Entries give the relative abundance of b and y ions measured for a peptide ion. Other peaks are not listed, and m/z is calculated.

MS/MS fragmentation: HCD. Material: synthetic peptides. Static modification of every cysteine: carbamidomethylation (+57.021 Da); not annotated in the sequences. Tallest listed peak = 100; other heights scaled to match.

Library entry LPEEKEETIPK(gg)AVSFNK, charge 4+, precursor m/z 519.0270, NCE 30
147.113 9.0 (y1)
211.144 6.0 (b2)
248.132 1.0 (y4²⁺)
261.156 19.0 (y2)
297.666 2.0 (y5²⁺)
408.224 11.0 (y3)
469.229 2.0 (b4)
478.732 21.0 (b8²⁺)
493.928 3.0 (b12³⁺)
495.256 70.0 (y4)
502.780 100.0 (y8²⁺)
535.274 9.0 (b9²⁺)
559.322 4.0 (y9²⁺)
583.801 2.0 (b10²⁺)
594.325 47.0 (y5)
597.324 7.0 (b5)
654.006 15.0 (y16³⁺)
665.362 41.0 (y6)
704.870 3.0 (b11²⁺)
726.367 3.0 (b6)
855.409 3.0 (b7)
867.457 2.0 (y14²⁺)
907.500 4.0 (y7)
956.457 38.0 (b8)
1004.552 26.0 (y8)
1069.541 17.0 (b9)

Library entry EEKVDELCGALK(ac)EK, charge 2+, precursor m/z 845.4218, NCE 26
147.113 8.0 (y1)
259.092 2.0 (b2)
276.155 13.0 (y2)
387.187 15.0 (b3)
446.261 23.0 (y3)
486.256 36.0 (b4)
559.345 13.0 (y4)
601.283 14.0 (b5)
630.382 4.0 (y5)
687.404 57.0 (y6)
716.379 73.0 (y12²⁺)
730.325 10.0 (b6)
772.369 3.0 (b13²⁺)
780.901 24.0 (y13²⁺)
843.409 7.0 (b7)
847.434 48.0 (y7)
960.518 31.0 (y8)
1003.440 12.0 (b8)
1089.561 31.0 (y9)
1131.499 4.0 (b10)
1204.588 100.0 (y10)
1244.583 8.0 (b11)
1303.656 48.0 (y11)
1431.751 4.0 (y12)
1543.731 4.0 (b13)

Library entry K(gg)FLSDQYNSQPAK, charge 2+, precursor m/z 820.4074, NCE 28
147.113 8.0 (y1)
315.203 81.0 (y3)
390.214 34.0 (b2)
503.298 57.0 (b3)
530.293 14.0 (y5)
590.330 11.0 (b4)
644.336 12.0 (y6)
705.357 12.0 (b5)
807.400 18.0 (y7)
935.458 24.0 (y8)
1050.485 31.0 (y9)
1110.521 9.0 (b8)
1137.517 97.0 (y10)
1250.601 100.0 (y11)
1325.612 30.0 (b10)
1397.670 19.0 (y12)

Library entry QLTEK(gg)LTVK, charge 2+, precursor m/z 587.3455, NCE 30
147.113 41.0 (y1)
242.150 20.0 (b2)
246.181 22.0 (y2)
343.198 5.0 (b3)
347.229 32.0 (y3)
416.250 4.0 (y6²⁺)
460.313 30.0 (y4)
466.774 32.0 (y7²⁺)
472.240 2.0 (b4)
523.316 4.0 (y8²⁺)
702.451 43.0 (y5)
714.378 1.0 (b5)
831.493 32.0 (y6)
928.510 1.0 (b7)
932.541 100.0 (y7)
1027.578 3.0 (b8)
1045.625 10.0 (y8)

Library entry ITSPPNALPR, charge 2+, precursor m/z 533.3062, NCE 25
215.139 17.0 (b2)
272.172 5.0 (y2)
334.198 6.0 (y6²⁺)
382.724 100.0 (y7²⁺)
385.256 2.0 (y3)
426.240 45.0 (y8²⁺)
456.293 1.0 (y4)
476.764 2.0 (y9²⁺)
570.336 3.0 (y5)
667.389 24.0 (y6)
764.441 27.0 (y7)
794.441 1.0 (b8)
851.473 48.0 (y8)
952.521 11.0 (y9)

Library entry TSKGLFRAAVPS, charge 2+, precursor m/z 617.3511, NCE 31
189.087 3.0 (b2)
203.103 100.0 (y2)
302.171 4.0 (y3)
317.182 2.0 (b3)
374.203 2.0 (b4)
431.251 1.0 (b8²⁺)
466.769 10.0 (b9²⁺)
487.287 2.0 (b5)
516.303 17.0 (b10²⁺)
523.311 12.0 (y10²⁺)
564.830 7.0 (b11²⁺)
566.827 2.0 (y11²⁺)
600.346 2.0 (y6)
747.415 6.0 (y7)
790.457 1.0 (b7)
860.499 3.0 (y8)
861.494 2.0 (b8)
917.520 20.0 (y9)
932.531 6.0 (b9)
1031.600 44.0 (b10)
1045.615 3.0 (y10)

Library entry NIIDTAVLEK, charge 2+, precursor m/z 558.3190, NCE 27
147.113 1.0 (y1)
228.134 49.0 (b2)
276.155 2.0 (y2)
341.218 8.0 (b3)
389.239 6.0 (y3)
444.755 2.0 (y8²⁺)
488.308 3.0 (y4)
501.298 1.0 (y9²⁺)
559.345 3.0 (y5)
660.393 8.0 (y6)
775.420 36.0 (y7)
888.504 100.0 (y8)

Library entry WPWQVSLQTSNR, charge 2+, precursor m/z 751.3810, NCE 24
175.119 12.0 (y1)
284.139 28.0 (b2)
289.162 3.0 (y2)
376.194 9.0 (y3)
470.219 23.0 (b3)
477.242 18.0 (y4)
598.277 17.0 (b4)
605.300 21.0 (y5)
609.815 34.0 (y10²⁺)
658.341 100.0 (y11²⁺)
697.346 22.0 (b5)
718.384 17.0 (y6)
805.416 92.0 (y7)
904.485 60.0 (y8)
1032.543 57.0 (y9)
1218.623 49.0 (y10)
1315.675 17.0 (y11)

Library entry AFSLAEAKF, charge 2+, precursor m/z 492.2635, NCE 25
166.086 14.0 (y1)
219.113 44.0 (b2)
294.181 11.0 (y2)
306.145 19.0 (b3)
339.695 1.0 (y6²⁺)
365.218 13.0 (y3)
383.211 4.0 (y7²⁺)
409.724 2.0 (b8²⁺)
419.229 2.0 (b4)
456.745 6.0 (y8²⁺)
490.266 2.0 (b5)
494.261 12.0 (y4)
565.298 43.0 (y5)
619.309 2.0 (b6)
678.382 18.0 (y6)
690.346 3.0 (b7)
765.414 100.0 (y7)
818.441 2.0 (b8)
912.483 4.0 (y8)

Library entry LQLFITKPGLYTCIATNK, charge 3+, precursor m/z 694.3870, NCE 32
147.113 9.0 (y1)
242.150 100.0 (b2)
261.156 43.0 (y2)
355.234 18.0 (b3)
362.203 16.0 (y3)
433.241 12.0 (y4)
502.302 3.0 (b4)
546.325 6.0 (y5)
619.316 16.0 (y11²⁺)
683.363 14.0 (y12²⁺)
706.355 7.0 (y6)
733.887 9.0 (y13²⁺)
790.429 10.0 (y14²⁺)
807.403 11.0 (y7)
863.963 15.0 (y15²⁺)
920.505 16.0 (y16²⁺)
970.466 8.0 (y8)
984.535 2.0 (y17²⁺)
1083.550 2.0 (y9)
1140.572 5.0 (y10)
1237.625 56.0 (y11)
1365.719 4.0 (y12)
1466.767 5.0 (y13)

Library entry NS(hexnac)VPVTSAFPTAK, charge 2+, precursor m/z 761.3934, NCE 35
147.113 2.0 (y1)
218.150 4.0 (y2)
319.198 3.0 (y3)
416.250 58.0 (y4)
509.782 4.0 (y10²⁺)
563.319 21.0 (y5)
634.356 8.0 (y6)
721.388 13.0 (y7)
801.399 2.0 (b6)
822.436 25.0 (y8)
921.504 5.0 (y9)
1018.557 100.0 (y10)
1117.625 3.0 (y11)

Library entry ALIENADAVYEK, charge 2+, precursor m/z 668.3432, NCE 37
147.113 29.0 (y1)
185.128 98.0 (b2)
276.155 26.0 (y2)
298.213 14.0 (b3)
427.255 3.0 (b4)
439.219 100.0 (y3)
538.287 31.0 (y4)
609.324 41.0 (y5)
724.351 26.0 (y6)
795.388 21.0 (y7)
909.431 39.0 (y8)
1038.474 38.0 (y9)
1151.558 12.0 (y10)